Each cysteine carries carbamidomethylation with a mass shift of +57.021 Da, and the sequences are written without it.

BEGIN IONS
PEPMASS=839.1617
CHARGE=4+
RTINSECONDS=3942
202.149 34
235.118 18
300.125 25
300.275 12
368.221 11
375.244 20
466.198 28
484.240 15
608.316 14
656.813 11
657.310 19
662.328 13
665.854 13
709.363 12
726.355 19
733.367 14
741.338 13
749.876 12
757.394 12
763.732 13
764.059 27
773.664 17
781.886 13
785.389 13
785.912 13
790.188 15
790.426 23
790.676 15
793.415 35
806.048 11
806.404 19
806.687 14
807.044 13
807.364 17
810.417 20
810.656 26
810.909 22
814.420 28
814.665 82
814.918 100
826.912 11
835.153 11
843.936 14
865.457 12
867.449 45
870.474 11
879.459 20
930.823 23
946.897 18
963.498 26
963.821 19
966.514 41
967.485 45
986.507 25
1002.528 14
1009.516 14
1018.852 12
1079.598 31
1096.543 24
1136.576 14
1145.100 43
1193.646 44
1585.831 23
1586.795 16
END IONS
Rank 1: K[Label:2H(4)]S[Phospho]PS[Phospho]PVAPHPSTFVATPASHNLVNQTNGTTK[Label:2H(4)], almost certain, 99%
Modifications: a SILAC label on K1, phosphorylation on S2, phosphorylation on S4 and a SILAC label on K31; Chemical formula: C139H215[2H]8N41O51P2; Calculated monoisotopic mass: 3352.6094 Da; Mass error: +2.5 ppm; Backbone bonds with an ion: 14 of 30; Source protein: C2 domain-containing protein 3 (C2CD3, Q4AC94)
Identified fragments:
867.449: y8
966.514: y9
1079.598: y10
1193.646: y11
665.854: y12++
709.363: y13++
1585.831: y15
793.415: y15++
843.936: y16++
879.459: y17++
1002.528: y19++
1145.100: y22++
763.732: y22+++
865.457: y25+++
930.823: y27+++
1018.852: y29+++
300.125: b2
608.316: y6-NH3
1136.576: y22-NH3++
202.149: b2-H3PO4
466.198: b4-H3PO4
662.328: b6-H3PO4
733.367: b7-H3PO4
967.485: b9-H3PO4
484.240: b9-H3PO4++
749.876: b14-H3PO4++
785.389: b15-H3PO4++
814.665: p-H3PO4++++
235.118: int PH
814.918: p-H3PO4++++ isotope

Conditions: Sample origin: Homo sapiens. The sample: strain: Jurkat (CD22BBz CAR clone) co-incubated with NALM6; material: cells; time: 15 min co-incubation; extract: phosphopeptides (TiO2 and Fe-NTA enrichment); fraction: high pH fraction 5. Digestion protease: trypsin. The instrument was Q Exactive HF-X, and the fragmentation method was HCD.